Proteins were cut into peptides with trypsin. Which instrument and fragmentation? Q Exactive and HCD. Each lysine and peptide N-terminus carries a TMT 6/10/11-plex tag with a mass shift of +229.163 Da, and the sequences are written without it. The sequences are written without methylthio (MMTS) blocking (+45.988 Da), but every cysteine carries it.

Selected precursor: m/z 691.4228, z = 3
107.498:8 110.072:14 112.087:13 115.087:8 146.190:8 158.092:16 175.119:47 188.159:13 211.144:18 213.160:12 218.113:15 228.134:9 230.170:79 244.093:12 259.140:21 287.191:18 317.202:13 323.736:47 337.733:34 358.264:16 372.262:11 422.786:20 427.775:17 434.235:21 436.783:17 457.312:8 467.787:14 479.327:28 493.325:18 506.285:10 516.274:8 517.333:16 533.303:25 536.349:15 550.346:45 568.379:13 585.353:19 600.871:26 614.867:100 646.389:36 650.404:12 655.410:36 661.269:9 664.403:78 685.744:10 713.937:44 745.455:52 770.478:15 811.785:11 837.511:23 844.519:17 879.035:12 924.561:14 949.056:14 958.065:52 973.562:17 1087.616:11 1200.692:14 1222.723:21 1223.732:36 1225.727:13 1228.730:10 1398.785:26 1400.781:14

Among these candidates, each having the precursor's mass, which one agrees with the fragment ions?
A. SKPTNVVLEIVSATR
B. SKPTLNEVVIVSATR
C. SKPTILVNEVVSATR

B, peptide SKPTLNEVVIVSATR.

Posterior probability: 0.99
Annotation:
- immonium R-NH3, 112.087
- y1-NH3+, 158.092
- y1+, 175.119
- int. VI, 213.160
- int. LN, 228.134
- tag ion, 230.170
- int. NE, 244.093
- y2-NH3+, 259.140
- b1+, 317.202
- b2++, 337.733
- b4-H2O++, 427.775
- y4+, 434.235
- b4++, 436.783
- b5++, 493.325
- y5-NH3+, 516.274
- y5+, 533.303
- b6++, 550.346
- b7++, 614.867
- y6+, 646.389
- b8++, 664.403
- prec-NH3+++, 685.744
- b9++, 713.937
- y7+, 745.455
- b10++, 770.478
- y8+, 844.519
- y9+, 973.562
- y10+, 1087.616
- y11+, 1200.692
- b7+, 1228.730
- y13+, 1398.785